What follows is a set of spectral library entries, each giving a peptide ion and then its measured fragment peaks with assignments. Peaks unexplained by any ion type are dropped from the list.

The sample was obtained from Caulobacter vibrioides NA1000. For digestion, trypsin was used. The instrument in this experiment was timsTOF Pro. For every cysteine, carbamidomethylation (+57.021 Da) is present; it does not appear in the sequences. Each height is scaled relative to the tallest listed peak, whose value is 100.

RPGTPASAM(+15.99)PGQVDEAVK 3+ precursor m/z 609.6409
- 360.690 41 (b(8)-H2O(2+))
- 369.695 14 (b(8)(2+))
- 412.228 11 (b(4))
- 415.182 7 (int. VDEA)
- 434.209 10 (b(9)-H2O(2+))
- 463.233 5 (y(9)-NH3(2+))
- 511.244 6 (b(11)-H2O(2+))
- 520.250 82 (b(11)(2+))
- 545.266 9 (y(10)(2+))
- 561.287 24 (y(5))
- 580.320 6 (b(6))
- 649.337 9 (b(7)-H2O)
- 650.325 5 (b(7)-NH3)
- 660.354 6 (y(6))
- 667.348 20 (b(7))
- 738.390 33 (b(8))
- 845.435 14 (y(8))
- 885.422 65 (b(9))
- 942.488 100 (y(9))
Confidence in the match: 0.99

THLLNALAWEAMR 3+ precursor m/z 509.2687
- 221.106 4 (b(2)-H2O)
- 239.114 7 (b(2))
- 290.163 5 (b(5)(2+))
- 317.172 4 (b(6)-NH3(2+))
- 338.150 7 (y(5)-NH3(2+))
- 346.662 6 (y(5)(2+))
- 352.200 50 (b(3))
- 377.194 33 (y(3))
- 437.288 10 (a(4))
- 465.286 10 (b(4))
- 506.240 93 (y(4))
- 579.324 41 (b(5))
- 622.363 5 (a(6))
- 650.363 100 (b(6))
- 692.315 83 (y(5))
- 745.424 7 (b(7)-H2O)
- 763.355 90 (y(6))
- 763.444 20 (b(7))
- 834.489 10 (b(8))
Confidence in the match: 0.99

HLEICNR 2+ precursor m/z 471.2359
- 223.154 9 (a(2))
- 243.133 3 (int. LE)
- 251.152 9 (b(2))
- 272.134 2 (y(2)-NH3)
- 289.164 2 (y(2))
- 362.182 12 (b(3)-H2O)
- 380.193 2 (b(3))
- 432.167 6 (y(3)-NH3)
- 449.194 11 (y(3))
- 465.284 2 (a(4))
- 493.275 7 (b(4))
- 545.247 5 (y(4)-NH3)
- 562.272 20 (y(4))
- 653.309 2 (b(5))
- 673.306 10 (y(5)-H2O)
- 691.319 100 (y(5))
- 767.351 4 (b(6))
- 804.405 70 (y(6))
- 941.464 63 (p)
Confidence in the match: 0.99

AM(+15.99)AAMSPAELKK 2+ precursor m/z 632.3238
- 272.107 28 (b(3)-H2O)
- 290.114 19 (b(3))
- 388.295 14 (y(3))
- 452.260 18 (y(8)(2+))
- 492.197 18 (b(5))
- 685.418 37 (y(6))
- 772.465 20 (y(7))
- 885.469 16 (y(8)-H2O)
- 886.482 18 (y(8)-NH3)
- 903.510 63 (y(8))
- 974.527 40 (y(9))
- 1045.578 100 (y(10))
Confidence in the match: 0.99

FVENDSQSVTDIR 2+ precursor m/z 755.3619
- 219.148 18 (a(2))
- 247.144 18 (b(2))
- 288.201 33 (y(2))
- 341.112 8 (int. END-H2O)
- 359.121 6 (int. END)
- 376.186 27 (b(3))
- 403.230 22 (y(3))
- 444.238 4 (y(8)-H2O(2+))
- 458.186 4 (int. VEND)
- 490.228 7 (b(4))
- 504.279 60 (y(4))
- 559.267 5 (y(10)-NH3(2+))
- 577.265 4 (a(5))
- 603.345 34 (y(5))
- 605.257 26 (b(5))
- 675.263 10 (b(6)-NH3)
- 681.825 11 (y(12)(2+))
- 690.377 100 (y(6))
- 746.352 30 (p-H2O(2+))
- 818.438 29 (y(7))
- 888.448 4 (y(8)-NH3)
- 889.369 4 (b(8)-H2O)
- 905.472 52 (y(8))
- 988.441 4 (b(9)-H2O)
- 1020.500 23 (y(9))
- 1134.539 44 (y(10))
- 1245.563 9 (y(11)-H2O)
- 1246.569 15 (y(11)-NH3)
- 1263.580 86 (y(11))
- 1362.648 21 (y(12))
- 1509.719 85 (p)
Confidence in the match: 0.99